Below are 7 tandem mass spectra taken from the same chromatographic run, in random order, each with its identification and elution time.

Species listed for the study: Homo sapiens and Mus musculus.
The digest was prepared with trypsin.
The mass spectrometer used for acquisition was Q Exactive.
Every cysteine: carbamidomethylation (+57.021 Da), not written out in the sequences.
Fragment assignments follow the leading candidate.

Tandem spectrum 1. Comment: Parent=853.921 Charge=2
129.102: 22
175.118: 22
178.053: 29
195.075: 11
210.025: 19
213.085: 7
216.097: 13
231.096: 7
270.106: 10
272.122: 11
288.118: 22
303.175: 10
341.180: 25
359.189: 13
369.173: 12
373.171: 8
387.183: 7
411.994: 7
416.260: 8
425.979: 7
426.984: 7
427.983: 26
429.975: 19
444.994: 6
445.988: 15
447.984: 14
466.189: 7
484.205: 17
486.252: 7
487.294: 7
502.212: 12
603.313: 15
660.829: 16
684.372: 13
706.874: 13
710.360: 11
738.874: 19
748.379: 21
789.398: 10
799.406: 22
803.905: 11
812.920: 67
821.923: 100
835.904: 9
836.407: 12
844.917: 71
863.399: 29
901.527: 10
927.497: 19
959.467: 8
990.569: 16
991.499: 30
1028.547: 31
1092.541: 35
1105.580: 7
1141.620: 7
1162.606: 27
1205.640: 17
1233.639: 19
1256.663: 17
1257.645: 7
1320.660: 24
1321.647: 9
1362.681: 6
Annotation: 175.118: y1 +R, 303.175: y2 +Q, 416.260: y3 +L, 487.294: y4 +A, 748.379: y6 +NM[+15.9949], 863.399: y7 +D, 991.499: y8 +K, 1092.541: y9 +T, 1205.640: y10 +L, 603.313: y10^2, 1320.660: y11 +D, 660.829: y11^2, 710.360: y12^2 +V, 738.874: y13^2 +G, 789.398: y14^2 +T, 231.096: b2 +ET, 288.118: b3 +G, 387.183: b4 +V, 502.212: b5 +D, 959.467: b9, 684.372: y6-CH4SO, 799.406: y7-CH4SO, 927.497: y8-CH4SO, 1028.547: y9-CH4SO, 1141.620: y10-CH4SO, 706.874: y13-CH4SO^2, 213.085: b2-H2O, 270.106: b3-H2O, 369.173: b4-H2O, 484.205: b5-H2O, 359.189: a4, 821.923: precursor-CH4SO^2, 844.917: precursor-H2O^2, 272.122: GVD internal, 373.171: TGVD internal
Potential peptides:
1) ETGVDLTKDNM[+15.9949]ALQR - 99%
tR = 68.1 min

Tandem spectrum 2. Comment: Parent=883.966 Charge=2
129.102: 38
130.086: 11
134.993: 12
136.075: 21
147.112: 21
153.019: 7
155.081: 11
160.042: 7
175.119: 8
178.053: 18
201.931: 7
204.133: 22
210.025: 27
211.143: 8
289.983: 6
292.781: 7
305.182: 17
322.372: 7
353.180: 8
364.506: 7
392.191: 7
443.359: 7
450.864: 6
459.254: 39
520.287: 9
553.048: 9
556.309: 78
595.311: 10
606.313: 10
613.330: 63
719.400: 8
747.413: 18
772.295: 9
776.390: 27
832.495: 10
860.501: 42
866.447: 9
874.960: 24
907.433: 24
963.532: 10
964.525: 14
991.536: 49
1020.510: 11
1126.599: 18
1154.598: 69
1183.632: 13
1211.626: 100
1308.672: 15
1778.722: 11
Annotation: 147.112: y1 +K, 204.133: y2 +G, 305.182: y3 +T, 459.254: y5 +PG, 556.309: y6 +P, 613.330: y7 +G, 776.390: y8 +Y, 907.433: y9 +M, 1020.510: y10 +L, 520.287: b4, 747.413: b6 +NI, 860.501: b7 +L, 991.536: b8 +M, 1154.598: b9 +Y, 1211.626: b10 +G, 606.313: b10^2, 1308.672: b11 +P, 129.102: y1-H2O, 130.086: y1-NH3, 595.311: y7-H2O, 1126.599: a9, 1183.632: a10, 874.960: precursor-H2O^2, 155.081: GP internal, 353.180: PPGT internal, 136.075: imm. Y
Potential peptides:
1) SLYRNILMYGPPGTGK - 99%
tR = 111.5 min

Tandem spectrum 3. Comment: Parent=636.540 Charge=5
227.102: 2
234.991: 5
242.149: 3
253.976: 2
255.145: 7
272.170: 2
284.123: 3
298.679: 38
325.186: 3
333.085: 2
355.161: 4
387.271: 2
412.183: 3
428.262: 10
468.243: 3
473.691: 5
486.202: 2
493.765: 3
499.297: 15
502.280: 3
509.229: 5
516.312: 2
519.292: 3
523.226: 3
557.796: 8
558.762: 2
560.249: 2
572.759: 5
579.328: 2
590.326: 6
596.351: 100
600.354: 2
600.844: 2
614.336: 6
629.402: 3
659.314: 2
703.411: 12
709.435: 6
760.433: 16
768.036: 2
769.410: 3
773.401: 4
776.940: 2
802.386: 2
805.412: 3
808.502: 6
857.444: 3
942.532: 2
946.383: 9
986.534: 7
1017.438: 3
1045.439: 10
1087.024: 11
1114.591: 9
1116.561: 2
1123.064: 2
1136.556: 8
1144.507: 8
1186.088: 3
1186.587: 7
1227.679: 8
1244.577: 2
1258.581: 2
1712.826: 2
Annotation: 272.170: y2 +PR, 428.262: y4 +GV, 499.297: y5 +A, 596.351: y6 +P, 298.679: y6^2, 709.435: y7 +I, 808.502: y8 +V, 242.149: b3 +AAV, 590.326: b6 +KGY, 703.411: b7 +L, 760.433: b8 +G, 986.534: b10 +PE, 493.765: b10^2, 1114.591: b11 +Q, 557.796: b11^2, 1227.679: b12 +L, 614.336: b12^2, 1087.024: b20^2, 1136.556: b21^2 +V, 1186.088: b22^2 +V, 255.145: y2-NH3, 579.328: y6-NH3, 227.102: PE internal, 284.123: GPE internal, 325.186: PAGV internal, 333.085: GCD internal, 355.161: PEQ internal, 412.183: GPEQ internal, 468.243: PEQL internal, 486.202: LPDC internal, 1186.587: b22^2 isotope
Potential peptides:
1) AAVKGYLGPEQLPDCLKGCDVVVIPAGVPR - 99%
tR = 128.4 min

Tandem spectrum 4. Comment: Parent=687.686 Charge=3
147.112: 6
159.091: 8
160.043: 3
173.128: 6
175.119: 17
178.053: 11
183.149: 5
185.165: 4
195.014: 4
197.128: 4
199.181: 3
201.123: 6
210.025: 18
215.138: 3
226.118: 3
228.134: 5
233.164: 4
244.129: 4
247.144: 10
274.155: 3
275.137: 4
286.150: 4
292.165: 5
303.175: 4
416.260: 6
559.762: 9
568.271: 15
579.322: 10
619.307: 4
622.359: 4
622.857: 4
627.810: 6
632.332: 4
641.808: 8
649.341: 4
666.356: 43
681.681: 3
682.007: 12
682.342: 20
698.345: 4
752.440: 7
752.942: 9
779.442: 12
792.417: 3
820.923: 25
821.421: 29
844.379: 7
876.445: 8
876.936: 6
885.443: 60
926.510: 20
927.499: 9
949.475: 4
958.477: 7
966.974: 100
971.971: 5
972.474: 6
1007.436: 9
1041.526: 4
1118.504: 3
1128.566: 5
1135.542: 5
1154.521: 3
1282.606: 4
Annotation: 175.119: y1 +R, 303.175: y2 +Q, 416.260: y3 +L, 579.322: y4 +Y, 666.356: y5 +S, 779.442: y6 +I, 926.510: y7 +F, 1041.526: y8 +D, 1128.566: y9 +S, 792.417: y13^2, 820.923: y14^2 +G, 885.443: y15^2 +E, 966.974: y16^2 +Y, 292.165: b2 +KY, 1135.542: b10, 568.271: b10^2, 1282.606: b11 +F, 641.808: b11^2, 698.345: b12^2 +I, 286.150: y2-NH3, 876.445: y15-H2O^2, 876.936: y15-NH3^2, 274.155: b2-H2O, 275.137: b2-NH3, 1118.504: b10-NH3, 559.762: b10-NH3^2, 681.681: precursor-H2O^3, 682.007: precursor-NH3^3, 173.128: LS-CO internal, 201.123: LS internal, 682.342: precursor-NH3^3 isotope, 821.421: y14^2 isotope
Potential peptides:
1) KYEGGRELSDFISYLQR - 99%
tR = 132.0 min

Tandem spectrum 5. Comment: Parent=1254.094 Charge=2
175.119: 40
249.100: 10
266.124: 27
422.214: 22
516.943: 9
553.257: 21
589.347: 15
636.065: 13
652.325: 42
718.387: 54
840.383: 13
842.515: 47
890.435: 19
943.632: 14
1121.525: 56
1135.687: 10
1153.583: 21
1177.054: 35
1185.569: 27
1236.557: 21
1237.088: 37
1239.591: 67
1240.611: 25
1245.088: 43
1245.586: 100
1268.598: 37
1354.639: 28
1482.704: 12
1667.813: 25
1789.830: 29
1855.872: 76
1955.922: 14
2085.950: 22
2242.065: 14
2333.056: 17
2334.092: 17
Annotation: 175.119: y1 +R, 589.347: y5, 718.387: y6 +E, 890.435: y8 +GD, 1239.591: y11 +SYV, 1354.639: y12 +D, 1482.704: y13 +K, 1667.813: y15 +GQ, 1855.872: y17 +GM, 2085.950: y19 +MV, 2242.065: y21 +GV, 1121.525: y21^2, 1185.569: y22^2 +Q, 266.124: b2 +HQ, 422.214: b4 +GV, 553.257: b5 +M, 652.325: b6 +V, 840.383: b8 +GM, 1153.583: b11 +GQK, 1268.598: b12 +D, 1789.830: b17, 2333.056: b22, 1177.054: y22-NH3^2, 249.100: b2-NH3, 1245.088: precursor-H2O^2, 1245.586: precursor-NH3^2
Potential peptides:
1) HQGVMVGMGQKDSYVGDEAQSKR - 99%
tR = 64.5 min

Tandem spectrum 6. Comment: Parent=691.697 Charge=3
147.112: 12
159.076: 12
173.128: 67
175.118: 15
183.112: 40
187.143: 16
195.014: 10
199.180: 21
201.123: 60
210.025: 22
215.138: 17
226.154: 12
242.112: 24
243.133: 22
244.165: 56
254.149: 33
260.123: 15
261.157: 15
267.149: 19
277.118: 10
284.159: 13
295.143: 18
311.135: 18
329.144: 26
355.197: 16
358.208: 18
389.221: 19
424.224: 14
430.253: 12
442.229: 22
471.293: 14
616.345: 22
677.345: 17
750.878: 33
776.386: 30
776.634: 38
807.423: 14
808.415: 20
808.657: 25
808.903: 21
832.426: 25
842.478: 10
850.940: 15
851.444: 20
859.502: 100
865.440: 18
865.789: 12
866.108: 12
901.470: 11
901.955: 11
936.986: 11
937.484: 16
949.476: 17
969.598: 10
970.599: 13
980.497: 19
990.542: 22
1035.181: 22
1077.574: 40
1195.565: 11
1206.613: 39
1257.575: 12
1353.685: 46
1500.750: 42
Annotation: 147.112: y1 +K, 244.165: y2 +P, 358.208: y3 +N, 471.293: y4 +L, 859.502: y7 +PYK, 430.253: y7^2, 990.542: y8 +M, 1077.574: y9 +S, 1206.613: y10 +E, 1353.685: y11 +F, 677.345: y11^2, 1500.750: y12 +F, 750.878: y12^2, 807.423: y13^2 +I, 850.940: y14^2 +S, 901.470: y15^2 +T, 936.986: y16^2 +A, 980.497: y17^2 +S, 201.123: b2 +IS, 226.154: y2-H2O, 842.478: y7-NH3, 183.112: b2-H2O, 254.149: b3-H2O, 355.197: b4-H2O, 442.229: b5-H2O, 173.128: a2, 159.076: SA internal, 242.112: SAT-H2O internal, 260.123: SAT internal, 261.157: IF internal, 267.149: FF-CO internal, 277.118: FE internal, 295.143: FF internal, 389.221: PYK internal, 616.345: PYKLN internal, 851.444: y14^2 isotope, 937.484: y16^2 isotope
Potential peptides:
1) ISATSIFFESMPYKLNPK - 99%
tR = 132.7 min

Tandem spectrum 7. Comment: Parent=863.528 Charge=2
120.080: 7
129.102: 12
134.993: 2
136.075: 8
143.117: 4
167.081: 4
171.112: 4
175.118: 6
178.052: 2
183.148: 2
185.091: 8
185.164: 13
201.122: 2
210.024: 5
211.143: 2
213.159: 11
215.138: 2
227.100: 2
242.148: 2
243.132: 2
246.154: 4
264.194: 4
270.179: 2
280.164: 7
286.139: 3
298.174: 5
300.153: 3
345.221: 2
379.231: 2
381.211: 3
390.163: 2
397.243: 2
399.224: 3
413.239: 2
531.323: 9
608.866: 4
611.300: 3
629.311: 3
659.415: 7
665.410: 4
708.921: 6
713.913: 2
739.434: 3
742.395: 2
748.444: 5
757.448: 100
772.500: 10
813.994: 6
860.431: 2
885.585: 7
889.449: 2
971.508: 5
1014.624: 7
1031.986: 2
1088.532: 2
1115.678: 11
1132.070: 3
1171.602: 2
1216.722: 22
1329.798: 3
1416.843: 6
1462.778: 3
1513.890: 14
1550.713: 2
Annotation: 175.118: y1 +R, 246.154: y2 +A, 345.221: y3 +V, 531.323: y5 +SV, 659.415: y6 +K, 772.500: y7 +L, 885.585: y8 +I, 1014.624: y9 +E, 1115.678: y10 +T, 1216.722: y11 +T, 608.866: y11^2, 1329.798: y12 +I, 665.410: y12^2, 1416.843: y13 +S, 708.921: y13^2, 1513.890: y14 +P, 757.448: y14^2, 813.994: y15^2 +L, 213.159: b2 +VL, 397.243: b4 +PS, 748.444: y14-H2O^2, 379.231: b4-H2O, 185.164: a2, 143.117: VA-CO internal, 167.081: PS-H2O internal, 171.112: VA internal, 183.148: LP-CO internal, 185.091: PS internal, 201.122: SI internal, 211.143: LP internal, 215.138: IT internal, 243.132: EI internal, 270.179: VVA internal, 280.164: LPS-H2O internal, 298.174: LPS internal, 399.224: PSIT internal, 629.311: PSITTE internal
Potential peptides:
1) VLPSITTEILKSVVAR - 99%
tR = 132.9 min